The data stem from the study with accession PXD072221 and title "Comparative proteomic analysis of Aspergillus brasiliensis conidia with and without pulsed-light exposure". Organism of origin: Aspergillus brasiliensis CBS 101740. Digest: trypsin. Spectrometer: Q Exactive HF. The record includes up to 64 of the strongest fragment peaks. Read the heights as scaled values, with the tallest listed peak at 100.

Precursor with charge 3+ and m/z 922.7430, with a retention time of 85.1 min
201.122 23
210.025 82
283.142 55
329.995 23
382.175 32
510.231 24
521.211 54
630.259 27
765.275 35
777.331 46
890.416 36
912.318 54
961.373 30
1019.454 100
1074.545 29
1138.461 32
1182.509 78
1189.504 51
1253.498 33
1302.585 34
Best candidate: HNTNYFIEYFALDLLM[Oxidation]EDGEC[Carbamidomethyl]R 90%
Calculated monoisotopic mass: 2765.2102 Da | Error: -1.1 ppm | Cleavages seen: 9 of 21 | Protein match: Succinate dehydrogenase [ubiquinone] flavoprotein subunit, mitochondrial (ASPBRDRAFT_71746, A0A1L9UVK9) | Organism: Aspergillus brasiliensis | Measured neutral mass: 2765.207 Da | Order not shown by the fragments: H1-Y5, F10-L12, D13-L15, E17-D18, G19-R22
Assignments: y4+ 521.211 | y6+ 765.275 | y7+ 912.318 | y10+ 1253.498 | b5+ 630.259 | b6+ 777.331 | b7+ 890.416 | b8+ 1019.454 | b8++ 510.231 | b9+ 1182.509 | y10-CH4SO+ 1189.504 | int. YFA 382.175